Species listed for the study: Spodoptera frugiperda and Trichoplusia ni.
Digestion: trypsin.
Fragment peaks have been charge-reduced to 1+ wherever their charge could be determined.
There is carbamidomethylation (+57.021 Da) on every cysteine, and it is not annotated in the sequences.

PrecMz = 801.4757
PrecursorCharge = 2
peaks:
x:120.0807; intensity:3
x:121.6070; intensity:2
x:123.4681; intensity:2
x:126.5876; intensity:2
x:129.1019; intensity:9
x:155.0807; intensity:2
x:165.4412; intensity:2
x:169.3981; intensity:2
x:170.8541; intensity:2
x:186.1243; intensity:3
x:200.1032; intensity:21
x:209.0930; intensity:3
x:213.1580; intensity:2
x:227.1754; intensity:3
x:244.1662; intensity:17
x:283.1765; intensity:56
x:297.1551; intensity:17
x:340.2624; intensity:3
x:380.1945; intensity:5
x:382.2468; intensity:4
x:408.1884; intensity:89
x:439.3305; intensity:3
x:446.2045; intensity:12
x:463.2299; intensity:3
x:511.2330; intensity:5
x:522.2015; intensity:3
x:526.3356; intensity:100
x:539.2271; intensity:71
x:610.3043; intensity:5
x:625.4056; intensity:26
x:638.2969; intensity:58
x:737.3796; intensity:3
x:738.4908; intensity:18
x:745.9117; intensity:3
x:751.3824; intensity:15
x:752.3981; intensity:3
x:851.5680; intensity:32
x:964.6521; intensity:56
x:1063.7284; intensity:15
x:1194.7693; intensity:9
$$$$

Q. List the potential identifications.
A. [Gln->pyro-Glu]-QPAQMVLLIVPGKPK
Confidence: confident, 99%
Lower-ranked matches: none in contention

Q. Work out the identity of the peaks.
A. 129.1019 -> y1-18, 155.0807 -> int. PG, 186.1243 -> int. GK, 200.1032 -> int. AQ, 209.0930 -> b2, 213.1580 -> int. VL, 227.1754 -> int. LL, 244.1662 -> y2, 283.1765 -> int. PGK, 297.1551 -> int. PAQ, 340.2624 -> int. LLI, 380.1945 -> a4, 382.2468 -> int. VPGK, 408.1884 -> b4, 439.3305 -> int. VLLI, 511.2330 -> a5, 522.2015 -> b5-17, 526.3356 -> y5, 539.2271 -> b5, 610.3043 -> a6, 625.4056 -> y6, 638.2969 -> b6, 738.4908 -> y7, 751.3824 -> b7, 851.5680 -> y8, 964.6521 -> y9, 1063.7284 -> y10, 1194.7693 -> y11